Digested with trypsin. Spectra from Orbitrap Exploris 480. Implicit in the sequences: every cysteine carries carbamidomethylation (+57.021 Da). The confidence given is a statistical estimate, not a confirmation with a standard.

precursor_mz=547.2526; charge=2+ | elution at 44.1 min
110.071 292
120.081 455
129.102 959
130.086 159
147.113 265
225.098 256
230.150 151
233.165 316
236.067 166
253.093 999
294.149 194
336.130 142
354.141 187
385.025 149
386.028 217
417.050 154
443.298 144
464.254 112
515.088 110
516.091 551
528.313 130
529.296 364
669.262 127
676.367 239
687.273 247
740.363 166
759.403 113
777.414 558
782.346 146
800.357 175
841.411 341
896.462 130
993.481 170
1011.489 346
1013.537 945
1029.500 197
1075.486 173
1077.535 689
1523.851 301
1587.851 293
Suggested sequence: DHTFEGLM[Oxidation]K (99%)
Modifications: oxidation on M8 | Elemental formula: C47H72N12O16S | Theoretical neutral mass: 1092.4910 Da | Bonds covered: 6 of 8 | Order not fixed by the main ion series: D1-H2, F4-E5
Ions assigned: 110.07 immonium H, 120.08 immonium F, 129.10 y1-H2O, 130.09 y1-NH3, 147.11 y1, 225.10 a2, 230.15 y2-CH4SO, 253.09 b2, 294.15 y2, 336.13 b3-H2O, 354.14 b3, 464.25 y4, 529.30 y5-CH4SO, 669.26 b6-H2O, 676.37 y6-CH4SO, 687.27 b6, 740.36 y6, 777.41 y7-CH4SO, 782.35 b7-H2O, 800.36 b7, 841.41 y7